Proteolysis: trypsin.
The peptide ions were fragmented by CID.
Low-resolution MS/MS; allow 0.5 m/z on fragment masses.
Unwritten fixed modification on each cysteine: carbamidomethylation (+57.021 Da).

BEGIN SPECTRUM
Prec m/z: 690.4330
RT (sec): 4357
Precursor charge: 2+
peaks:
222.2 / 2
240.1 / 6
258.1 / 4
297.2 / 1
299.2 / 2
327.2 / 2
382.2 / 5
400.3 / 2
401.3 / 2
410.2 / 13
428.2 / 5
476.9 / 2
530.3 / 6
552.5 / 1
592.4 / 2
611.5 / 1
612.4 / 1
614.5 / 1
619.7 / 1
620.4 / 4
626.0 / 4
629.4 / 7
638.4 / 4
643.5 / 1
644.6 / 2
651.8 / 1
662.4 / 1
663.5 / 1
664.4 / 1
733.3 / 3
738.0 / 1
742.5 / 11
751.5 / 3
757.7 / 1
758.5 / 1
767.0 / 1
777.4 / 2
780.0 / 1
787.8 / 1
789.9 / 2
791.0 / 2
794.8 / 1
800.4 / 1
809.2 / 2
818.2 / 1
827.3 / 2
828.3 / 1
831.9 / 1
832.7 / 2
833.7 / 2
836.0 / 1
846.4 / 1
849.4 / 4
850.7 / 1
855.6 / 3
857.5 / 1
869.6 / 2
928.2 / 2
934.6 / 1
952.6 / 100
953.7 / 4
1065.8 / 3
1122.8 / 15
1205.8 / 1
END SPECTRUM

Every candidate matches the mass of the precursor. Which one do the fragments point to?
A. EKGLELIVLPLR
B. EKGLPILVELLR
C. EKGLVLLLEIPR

Option: B; peptide: EKGLPILVELLR. Matched b and y fragment ions: 8 for A, 16 for B and 8 for C.

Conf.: 99%
Annotated peaks: 240.1: b2-H2O, 258.1: b2, 410.2: b4-H2O, 428.2: b4, 530.3: y4, 620.4: b6-H2O, 626.0: y11++, 629.4: y5, 638.4: b6, 733.3: b7-H2O, 742.5: y6, 751.5: b7, 855.6: y7, 952.6: y8, 953.7: y8 M+1, 1065.8: y9, 1122.8: y10